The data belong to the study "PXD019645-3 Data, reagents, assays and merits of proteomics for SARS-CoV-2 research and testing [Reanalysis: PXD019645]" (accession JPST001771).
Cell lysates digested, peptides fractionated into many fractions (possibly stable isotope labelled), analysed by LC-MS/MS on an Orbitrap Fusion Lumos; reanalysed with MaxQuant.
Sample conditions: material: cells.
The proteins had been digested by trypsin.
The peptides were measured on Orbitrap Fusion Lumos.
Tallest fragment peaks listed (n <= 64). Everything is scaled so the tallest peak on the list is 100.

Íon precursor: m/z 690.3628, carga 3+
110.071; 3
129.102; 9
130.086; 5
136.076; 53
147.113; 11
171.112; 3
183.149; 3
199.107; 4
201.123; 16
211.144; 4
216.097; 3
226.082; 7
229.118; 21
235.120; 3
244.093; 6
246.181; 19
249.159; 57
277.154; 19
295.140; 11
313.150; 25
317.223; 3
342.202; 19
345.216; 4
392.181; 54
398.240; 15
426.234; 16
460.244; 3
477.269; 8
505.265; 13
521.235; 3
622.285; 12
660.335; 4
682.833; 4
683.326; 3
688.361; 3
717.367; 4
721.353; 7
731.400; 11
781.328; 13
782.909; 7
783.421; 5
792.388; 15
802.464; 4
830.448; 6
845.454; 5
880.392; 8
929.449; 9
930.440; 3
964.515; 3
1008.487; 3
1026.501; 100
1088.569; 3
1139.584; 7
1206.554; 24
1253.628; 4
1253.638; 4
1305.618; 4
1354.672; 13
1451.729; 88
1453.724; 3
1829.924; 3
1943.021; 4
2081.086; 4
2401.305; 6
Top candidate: YIDLLPTNLPHAVTC(cam)DVK
Chance of being right: 0.99
PTMs: carbamidomethylation on C15
Intensity explained: 81%
Precursor neutral mass: 2068.067 Da
Order taken from the database: Y1-I2, C15-D16
Labelled peaks: 110.071: imm. H, 129.102: y1-H2O+, 130.086: y1-NH3+, 136.076: imm. Y, 147.113: y1+, 171.112: internal AV, 183.149: internal LP-CO, 199.107: internal PT, 201.123: internal VT, 211.144: internal LP, 216.097: internal TN, 229.118: internal ID, 235.120: internal PH, 246.181: y2+, 249.159: a2+, 277.154: b2+, 295.140: internal PTN-H2O, 313.150: internal PTN, 342.202: internal IDL, 392.181: b3+, 426.234: internal LPTN, 477.269: a4+, 505.265: b4+, 521.235: y4+, 622.285: y5+, 717.367: y13-H2O++, 721.353: y6+, 782.909: y14++, 792.388: y7+, 830.448: y15-H2O++, 929.449: y8+, 1008.487: y9-H2O+, 1026.501: y9+, 1139.584: y10+, 1253.628: y11+, 1354.672: y12+, 1451.729: y13+